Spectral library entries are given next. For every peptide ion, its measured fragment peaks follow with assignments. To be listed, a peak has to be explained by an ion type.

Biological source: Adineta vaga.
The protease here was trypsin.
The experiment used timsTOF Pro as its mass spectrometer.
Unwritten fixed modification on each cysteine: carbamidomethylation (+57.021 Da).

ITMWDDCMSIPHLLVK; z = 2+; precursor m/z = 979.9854
328.172 [5][b3-H2O] 346.182 [1][b3] 348.204 [1][int. IPH] 359.269 [2][y3] 461.290 [2][int. IPHL]
472.340 [3][y4] 532.254 [2][b4] 609.411 [4][y5] 647.283 [3][b5] 706.462 [55][y6]
762.303 [5][b6] 819.542 [6][y7] 906.578 [10][y8] 914.926 [2][y15-NH3²⁺] 1037.620 [9][y9]
1053.382 [1][b8] 1140.428 [2][b9] 1197.638 [3][y10] 1312.669 [4][y11] 1427.701 [7][y12]
1613.786 [9][y13] 1744.833 [14][y14] 1845.861 [5][y15] 1958.956 [100][precursor]
Certainty: almost certain